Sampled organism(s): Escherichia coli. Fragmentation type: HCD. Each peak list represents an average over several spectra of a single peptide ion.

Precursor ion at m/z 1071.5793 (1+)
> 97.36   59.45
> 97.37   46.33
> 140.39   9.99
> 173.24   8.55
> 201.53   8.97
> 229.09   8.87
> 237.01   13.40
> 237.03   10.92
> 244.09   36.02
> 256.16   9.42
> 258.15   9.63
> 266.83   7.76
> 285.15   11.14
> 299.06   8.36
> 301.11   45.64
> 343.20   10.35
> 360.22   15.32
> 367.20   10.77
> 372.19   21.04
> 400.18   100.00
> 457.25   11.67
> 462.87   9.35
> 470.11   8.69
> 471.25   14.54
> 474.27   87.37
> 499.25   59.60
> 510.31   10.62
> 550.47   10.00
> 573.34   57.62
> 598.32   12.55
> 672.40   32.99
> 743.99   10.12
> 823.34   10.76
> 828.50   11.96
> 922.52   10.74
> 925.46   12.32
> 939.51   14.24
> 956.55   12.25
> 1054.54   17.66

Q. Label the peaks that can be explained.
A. 360.22 (y3) | 474.27 (y4) | 573.34 (y5) | 672.40 (y6) | 828.50 (y8) | 956.55 (y9) | 244.09 (b2) | 301.11 (b3) | 400.18 (b4) | 499.25 (b5) | 598.32 (b6) | 925.46 (b9) | 939.51 (y9-17) | 372.19 (a4) | 471.25 (a5) | 1054.54 (prec-17) | 229.09 (NN internal) | 256.16 (GVV internal) | 285.15 (QGV internal)

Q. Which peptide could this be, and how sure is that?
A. DQGVVVNNVK
Probability correct: 99%
Also possible: none close

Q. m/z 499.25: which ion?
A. The peak at m/z 499.25 belongs to b5, i.e. the first 5 residues (DQGVV), charge 1+.